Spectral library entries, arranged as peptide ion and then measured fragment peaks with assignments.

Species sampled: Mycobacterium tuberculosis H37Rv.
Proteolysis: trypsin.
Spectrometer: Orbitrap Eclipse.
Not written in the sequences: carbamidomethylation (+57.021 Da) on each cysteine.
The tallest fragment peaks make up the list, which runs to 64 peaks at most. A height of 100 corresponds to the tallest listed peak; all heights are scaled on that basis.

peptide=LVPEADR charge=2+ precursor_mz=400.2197
<pre>
110.072[22]
112.087[5] imm(R-NH3)
115.087[5]
116.071[4]
120.081[6]
125.072[5]
129.066[3]
129.102[11]
130.087[8]
136.076[6]
143.118[4]
147.113[6]
157.134[6]
158.093[11] y1-NH3
169.134[6] int. VP-CO
173.128[6]
175.119[73] y1
181.669[8]
183.113[4]
185.091[3]
185.165[64] a2
197.129[5] int. VP
199.108[25] int. PE-CO
201.124[10]
209.104[5]
213.087[4]
213.160[8] b2
227.104[15] int. PE
246.156[8]
266.122[3]
273.121[6] y2-NH3
285.656[4]
286.150[7]
292.147[5]
294.144[70] y5(2+)
294.181[4]
298.141[6] int. PEA
299.677[3]
303.177[4]
333.189[5]
334.196[4]
343.236[4]
344.156[3] y3-NH3
344.240[5]
347.207[3]
361.184[57] y3
391.739[4]
402.251[4]
413.168[5] int. PEAD
430.186[3]
432.256[4]
461.296[4]
472.251[8]
490.227[77] y4
561.264[10]
565.314[4]
569.280[3]
570.319[4]
587.174[4]
587.279[100] y5
599.333[3]
608.355[3]
662.325[4]
670.366[4]
</pre>
Match probability: 0.90

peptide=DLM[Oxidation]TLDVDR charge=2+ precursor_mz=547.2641
<pre>
120.081[4]
129.102[5]
130.086[4]
133.086[4]
136.076[4]
147.113[7]
155.118[11]
157.133[7]
163.111[5]
166.086[23]
175.119[17] y1
181.668[5]
183.113[4]
185.165[18]
194.056[9]
201.124[22] a2
203.121[14]
204.134[10]
212.067[4]
213.160[6]
229.119[3] b2
231.117[12]
247.082[5]
247.111[21]
265.094[19]
272.172[100]
273.079[4]
283.104[7]
283.178[5]
299.173[6]
301.188[75]
330.189[9]
346.180[12]
376.152[5] b3
378.180[9]
389.216[7] y3
398.240[4]
400.256[5]
424.200[3] y7-H2O(2+)
435.201[4]
504.243[9] y4
538.298[10]
543.256[4]
563.258[24]
577.323[23]
581.268[4]
617.325[13] y5
634.263[7]
648.343[4]
656.337[8]
676.347[30]
698.419[9]
700.367[4] y6-H2O
718.376[23] y6
737.358[7]
747.351[10]
755.407[11]
757.389[5]
775.413[13]
801.414[8] y7-CH4SO
811.501[5]
846.418[20]
865.414[9] y7
908.460[5]
</pre>
Match probability: 0.99